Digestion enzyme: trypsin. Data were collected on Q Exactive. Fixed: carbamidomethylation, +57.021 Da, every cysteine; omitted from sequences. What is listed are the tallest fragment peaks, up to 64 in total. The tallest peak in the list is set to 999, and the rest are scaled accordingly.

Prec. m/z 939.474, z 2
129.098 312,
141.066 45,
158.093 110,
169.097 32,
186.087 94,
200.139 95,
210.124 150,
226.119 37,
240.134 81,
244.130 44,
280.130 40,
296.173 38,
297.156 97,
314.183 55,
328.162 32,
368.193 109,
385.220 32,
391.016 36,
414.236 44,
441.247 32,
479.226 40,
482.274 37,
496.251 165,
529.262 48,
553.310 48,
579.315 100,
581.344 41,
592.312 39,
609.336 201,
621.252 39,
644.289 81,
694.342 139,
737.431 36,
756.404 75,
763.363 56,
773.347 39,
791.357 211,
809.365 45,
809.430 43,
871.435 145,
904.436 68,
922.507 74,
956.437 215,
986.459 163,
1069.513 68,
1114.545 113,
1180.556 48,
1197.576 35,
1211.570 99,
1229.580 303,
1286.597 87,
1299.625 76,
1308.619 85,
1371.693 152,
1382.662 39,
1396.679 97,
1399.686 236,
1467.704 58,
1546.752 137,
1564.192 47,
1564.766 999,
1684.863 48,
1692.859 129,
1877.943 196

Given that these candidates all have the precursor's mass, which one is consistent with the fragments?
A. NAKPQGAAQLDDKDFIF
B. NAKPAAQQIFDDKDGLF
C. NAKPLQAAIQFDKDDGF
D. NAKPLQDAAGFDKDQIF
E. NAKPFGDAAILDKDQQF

B
Compare the matched b and y ions: 6 for A, 17 for B, 5 for C, 5 for D and 5 for E.

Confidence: near certain
Ions assigned: 158.093 = a2+ | 169.097 = int PA | 186.087 = b2+ | 200.139 = int AK | 240.134 = int PAA | 244.130 = int DK | 296.173 = b3-H2O+ | 297.156 = b3-NH3+ | 314.183 = b3+ | 328.162 = int AQQ | 368.193 = int PAAQ | 414.236 = int KDGL | 441.247 = int AQQI | 482.274 = b5+ | 496.251 = int PAAQQ | 553.310 = b6+ | 579.315 = y5+ | 609.336 = int PAAQQI | 694.342 = y6+ | 763.363 = b14-NH3++ | 791.357 = y7-H2O+ | 809.365 = y7+ | 809.430 = b8+ | 922.507 = b9+ | 956.437 = y8+ | 1069.513 = y9+ | 1180.556 = y10-NH3+ | 1197.576 = y10+ | 1299.625 = b12+ | 1308.619 = y11-NH3+ | 1396.679 = y12+ | 1467.704 = y13+ | 1546.752 = y14-H2O+ | 1564.766 = y14+ | 1692.859 = y15+ | 1877.943 = parent+